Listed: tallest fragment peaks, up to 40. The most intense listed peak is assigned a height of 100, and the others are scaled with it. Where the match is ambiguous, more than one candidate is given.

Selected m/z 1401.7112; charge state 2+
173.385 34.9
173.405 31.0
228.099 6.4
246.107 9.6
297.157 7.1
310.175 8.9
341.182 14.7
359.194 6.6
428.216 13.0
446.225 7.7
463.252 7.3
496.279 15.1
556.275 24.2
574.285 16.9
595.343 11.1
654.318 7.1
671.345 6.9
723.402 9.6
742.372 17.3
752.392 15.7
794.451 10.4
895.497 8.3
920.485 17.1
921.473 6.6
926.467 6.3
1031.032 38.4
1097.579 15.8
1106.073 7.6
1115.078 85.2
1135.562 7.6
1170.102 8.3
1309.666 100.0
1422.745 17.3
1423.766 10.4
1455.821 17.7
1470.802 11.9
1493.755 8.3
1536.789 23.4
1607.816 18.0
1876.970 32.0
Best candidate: [Carbamidomethyl]-TSLSQPAPSPTAANLPDTTTAGAVSVYK
Confidence: more likely than not
Lower-ranked matches: none in contention
Peak annotations:
310.175	y2
496.279	y4
595.343	y5
723.402	y7
794.451	y8
895.497	y9
1097.579	y11
1309.666	y13
1422.745	y14
1536.789	y15
1607.816	y16
1876.970	y19
1031.032	y21²⁺
1115.078	y23²⁺
246.107	b2
359.194	b3
446.225	b4
574.285	b5
671.345	b6
742.372	b7
926.467	b9
1493.755	b15
1106.073	y23-H2O²⁺
1170.102	y24-H2O²⁺
228.099	b2-H2O
341.182	b3-H2O
428.216	b4-H2O
556.275	b5-H2O
654.318	b6-NH3
297.157	internal QPA

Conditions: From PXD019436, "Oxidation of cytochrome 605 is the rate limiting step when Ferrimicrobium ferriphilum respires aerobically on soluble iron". Taxon: Ferrimicrobium acidiphilum DSM 19497. Conditions of this sample: run type: fraction series; strain: DSM 19497; material: cells; fraction: basic reverse phase fraction 09. Peptides were generated by digestion with trypsin. The measurements used Orbitrap Fusion as the mass spectrometer and HCD for fragmentation.